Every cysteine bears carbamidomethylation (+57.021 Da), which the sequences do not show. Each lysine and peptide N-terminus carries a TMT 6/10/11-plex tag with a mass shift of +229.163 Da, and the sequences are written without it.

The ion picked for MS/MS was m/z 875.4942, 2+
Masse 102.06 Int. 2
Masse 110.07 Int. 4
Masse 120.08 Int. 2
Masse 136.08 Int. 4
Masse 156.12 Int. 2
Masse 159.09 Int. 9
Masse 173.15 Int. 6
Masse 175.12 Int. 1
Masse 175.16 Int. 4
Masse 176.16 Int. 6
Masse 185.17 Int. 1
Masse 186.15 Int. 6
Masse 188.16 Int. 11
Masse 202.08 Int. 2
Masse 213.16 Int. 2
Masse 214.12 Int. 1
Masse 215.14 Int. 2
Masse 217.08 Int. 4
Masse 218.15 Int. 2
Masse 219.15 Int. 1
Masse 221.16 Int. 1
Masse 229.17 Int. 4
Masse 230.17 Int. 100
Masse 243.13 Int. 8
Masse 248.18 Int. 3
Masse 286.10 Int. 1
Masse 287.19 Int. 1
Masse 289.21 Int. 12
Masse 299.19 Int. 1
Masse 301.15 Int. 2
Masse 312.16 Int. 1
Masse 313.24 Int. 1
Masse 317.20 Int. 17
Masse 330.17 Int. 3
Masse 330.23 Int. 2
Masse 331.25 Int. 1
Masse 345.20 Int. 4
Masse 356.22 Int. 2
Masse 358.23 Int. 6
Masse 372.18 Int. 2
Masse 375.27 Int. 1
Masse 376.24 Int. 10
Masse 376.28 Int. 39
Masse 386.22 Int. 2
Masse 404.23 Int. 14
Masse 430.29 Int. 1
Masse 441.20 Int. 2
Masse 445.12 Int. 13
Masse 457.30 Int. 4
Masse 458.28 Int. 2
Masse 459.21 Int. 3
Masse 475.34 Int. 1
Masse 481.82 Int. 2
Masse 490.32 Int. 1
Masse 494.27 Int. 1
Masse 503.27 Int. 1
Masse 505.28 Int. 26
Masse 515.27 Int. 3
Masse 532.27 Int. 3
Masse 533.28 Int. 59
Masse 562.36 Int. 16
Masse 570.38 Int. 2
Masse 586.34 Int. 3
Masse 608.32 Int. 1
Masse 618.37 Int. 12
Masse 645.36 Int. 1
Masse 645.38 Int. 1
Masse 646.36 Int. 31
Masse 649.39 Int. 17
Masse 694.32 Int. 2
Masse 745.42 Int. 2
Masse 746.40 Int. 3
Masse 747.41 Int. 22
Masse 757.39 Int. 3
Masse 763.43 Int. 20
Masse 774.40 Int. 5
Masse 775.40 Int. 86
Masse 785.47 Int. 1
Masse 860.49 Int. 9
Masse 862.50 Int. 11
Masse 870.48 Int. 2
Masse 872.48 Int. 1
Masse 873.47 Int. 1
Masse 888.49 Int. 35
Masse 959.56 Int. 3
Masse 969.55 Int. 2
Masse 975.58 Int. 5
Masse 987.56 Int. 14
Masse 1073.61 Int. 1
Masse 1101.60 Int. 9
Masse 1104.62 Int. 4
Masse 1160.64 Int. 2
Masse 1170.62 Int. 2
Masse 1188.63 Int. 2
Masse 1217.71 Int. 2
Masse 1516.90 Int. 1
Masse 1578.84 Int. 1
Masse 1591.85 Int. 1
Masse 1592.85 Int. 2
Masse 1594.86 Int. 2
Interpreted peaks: y1 = 376.28; y2 = 562.36; y3 = 649.39; y4 = 763.43; y5 = 862.50; y6 = 975.58; y7 = 1104.62; y8 = 1217.71; b1 = 317.20; b2 = 404.23; b3 = 533.28; b4 = 646.36; b5 = 775.40; b6 = 888.49; b7 = 987.56; b8 = 1101.60; b9 = 1188.63; y4-H2O = 745.42; y4-NH3 = 746.40; b2-H2O = 386.22; b3-H2O = 515.27; b5-H2O = 757.39; b6-H2O = 870.48; b7-H2O = 969.55; b9-H2O = 1170.62; a1 = 289.21; a2 = 376.24; a3 = 505.28; a4 = 618.37; a5 = 747.41; a6 = 860.49; a7 = 959.56; a8 = 1073.61; a9 = 1160.64; internal-LV-CO = 185.17; internal-NS = 202.08; internal-LV = 213.16; internal-VN = 214.12; internal-EL-CO = 215.14; internal-SE = 217.08; internal-EL = 243.13; internal-VNS = 301.15; internal-SEL-H2O = 312.16; internal-SEL = 330.17; internal-LEL = 356.22; internal-ELE = 372.18; internal-SELE = 459.21; imm(E) = 102.06; imm(W) = 159.09; whole tag = 230.17
Possible identities:
* SSELELVNSWK | confident, 99%
Calculated monoisotopic mass: 1748.9714 Da; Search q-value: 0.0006; Protein match: Mucin-6 (MUC6, Q6W4X9); Residues: 1022-1032; Organism: Homo sapiens; Measured neutral mass: 1748.974 Da; Residues whose order the peaks leave open: none

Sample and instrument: The sample originates from Homo sapiens. The sample: material: seminal plasma. Cleavage enzyme: trypsin. The spectra come from LTQ Orbitrap Velos, and fragmentation was by HCD.